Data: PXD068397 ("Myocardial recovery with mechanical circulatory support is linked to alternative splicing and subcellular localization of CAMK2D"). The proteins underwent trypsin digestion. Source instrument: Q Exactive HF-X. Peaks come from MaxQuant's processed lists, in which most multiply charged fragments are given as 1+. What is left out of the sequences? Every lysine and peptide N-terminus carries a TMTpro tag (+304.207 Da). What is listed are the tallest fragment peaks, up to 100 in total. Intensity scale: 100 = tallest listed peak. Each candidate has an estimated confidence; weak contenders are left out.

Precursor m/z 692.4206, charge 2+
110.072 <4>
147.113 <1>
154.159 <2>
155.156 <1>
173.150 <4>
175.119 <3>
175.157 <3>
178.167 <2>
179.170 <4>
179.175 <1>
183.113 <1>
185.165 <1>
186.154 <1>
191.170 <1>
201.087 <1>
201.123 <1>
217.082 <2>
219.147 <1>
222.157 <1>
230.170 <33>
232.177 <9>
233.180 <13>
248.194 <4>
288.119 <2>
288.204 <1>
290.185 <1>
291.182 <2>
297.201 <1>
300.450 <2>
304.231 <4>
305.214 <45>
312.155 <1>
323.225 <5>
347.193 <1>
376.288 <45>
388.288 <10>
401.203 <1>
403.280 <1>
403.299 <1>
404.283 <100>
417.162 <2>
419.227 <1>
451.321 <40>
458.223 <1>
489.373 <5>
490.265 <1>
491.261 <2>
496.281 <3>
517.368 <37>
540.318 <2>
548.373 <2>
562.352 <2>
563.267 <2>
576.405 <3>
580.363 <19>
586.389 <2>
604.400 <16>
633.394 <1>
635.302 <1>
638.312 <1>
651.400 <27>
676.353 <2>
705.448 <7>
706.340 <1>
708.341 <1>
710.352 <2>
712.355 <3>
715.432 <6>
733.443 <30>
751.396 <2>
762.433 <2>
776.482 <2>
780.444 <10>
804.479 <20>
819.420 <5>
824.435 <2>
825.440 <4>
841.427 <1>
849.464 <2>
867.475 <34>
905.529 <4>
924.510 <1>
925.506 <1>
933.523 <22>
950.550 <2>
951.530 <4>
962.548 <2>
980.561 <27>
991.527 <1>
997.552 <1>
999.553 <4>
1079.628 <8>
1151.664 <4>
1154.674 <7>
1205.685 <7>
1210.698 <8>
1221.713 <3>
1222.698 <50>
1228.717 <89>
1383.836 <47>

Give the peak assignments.
451.32 → y1 +K
580.36 → y2 +E
651.40 → y3 +A
780.44 → y4 +E
867.48 → y5 +S
980.56 → y6 +I
404.28 → b1 +V
517.37 → b2 +I
604.40 → b3 +S
733.44 → b4 +E
804.48 → b5 +A
933.52 → b6 +E
562.35 → y2-H2O
633.39 → y3-H2O
762.43 → y4-H2O
849.46 → y5-H2O
962.55 → y6-H2O
586.39 → b3-H2O
715.43 → b4-H2O
376.29 → a1
489.37 → a2
576.41 → a3
705.45 → a4
776.48 → a5
905.53 → a6
1383.84 → precursor
183.11 → int. IS-H2O
201.09 → int. EA
201.12 → int. IS
217.08 → int. SE
288.12 → int. SEA
401.20 → int. ISEA
417.16 → int. SEAE
305.21 → whole tag

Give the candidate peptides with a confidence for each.
VISEAEK (99%)

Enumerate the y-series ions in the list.
y1, y2, y3, y4, y5 and y6.

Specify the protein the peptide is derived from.
3-hydroxyisobutyryl-CoA hydrolase, mitochondrial (HIBCH, Q6NVY1), residues 102 to 108.

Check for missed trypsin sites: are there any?
None were missed.

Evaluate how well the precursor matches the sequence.
The calculated m/z comes out at 692.4206, for an error of 0.0 ppm.